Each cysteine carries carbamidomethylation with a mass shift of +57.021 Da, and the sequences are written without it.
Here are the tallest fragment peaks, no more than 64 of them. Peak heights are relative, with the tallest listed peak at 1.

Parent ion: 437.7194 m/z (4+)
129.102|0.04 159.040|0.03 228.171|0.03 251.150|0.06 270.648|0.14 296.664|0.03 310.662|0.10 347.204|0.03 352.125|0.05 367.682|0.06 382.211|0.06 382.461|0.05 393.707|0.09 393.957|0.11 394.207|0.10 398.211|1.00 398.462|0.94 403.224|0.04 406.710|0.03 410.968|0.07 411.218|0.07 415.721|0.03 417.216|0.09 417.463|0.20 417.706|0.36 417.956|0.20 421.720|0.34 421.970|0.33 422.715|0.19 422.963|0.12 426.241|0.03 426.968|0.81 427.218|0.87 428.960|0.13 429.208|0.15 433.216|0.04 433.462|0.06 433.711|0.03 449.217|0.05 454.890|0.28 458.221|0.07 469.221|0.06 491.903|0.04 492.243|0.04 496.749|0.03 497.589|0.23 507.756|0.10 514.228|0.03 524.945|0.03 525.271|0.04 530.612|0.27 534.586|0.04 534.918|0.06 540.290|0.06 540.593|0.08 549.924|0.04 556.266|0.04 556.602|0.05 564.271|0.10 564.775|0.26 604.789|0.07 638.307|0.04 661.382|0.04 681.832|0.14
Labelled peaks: 540.290 (y4) | 270.648 (y4++) | 458.221 (y7++ +M[Oxidation]ID) | 507.756 (y8++ +V) | 564.775 (y9++ +N) | 681.832 (y11++ +PH) | 454.890 (y11+++) | 497.589 (y12+++ +K) | 530.612 (y13+++ +V) | 398.211 (y13++++) | 159.040 (b1 +[Carbamyl]-D) | 310.662 (b5++) | 367.682 (b6++ +N) | 417.216 (b7++ +V) | 604.789 (b10++ +M[Oxidation]ID) | 449.217 (b11+++ +H) | 491.903 (b12+++ +Q) | 534.586 (b13+++ +Q) | 129.102 (y1-H2O) | 556.266 (y9-NH3++) | 421.720 (precursor-CH4SO++++) | 433.216 (precursor-H2O++++) | 433.462 (precursor-NH3++++) | 398.462 (y13++++ isotope) | 421.970 (precursor-CH4SO++++ isotope) | 433.711 (precursor-NH3++++ isotope) | 534.918 (b13+++ isotope)
Sequences that fit:
  [Carbamyl]-DVKPHNVM[Oxidation]IDHQQK, 0.75
  something else, 0.25
Observed mass: 1746.848 Da

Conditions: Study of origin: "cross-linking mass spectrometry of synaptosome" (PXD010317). organism=Mus musculus. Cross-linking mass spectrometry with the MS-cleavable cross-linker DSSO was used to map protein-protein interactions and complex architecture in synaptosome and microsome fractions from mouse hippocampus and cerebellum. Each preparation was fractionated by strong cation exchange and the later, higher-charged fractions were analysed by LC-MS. The sample: run type: fraction series; strain: C57BL/6; material: hippocampus; extract: synaptosome fraction; treatment: DSSO cross-linking; fraction: SCX fraction 19. Protease for the digest: trypsin. Precursors were fragmented using CID; instrument: LTQ Orbitrap Elite.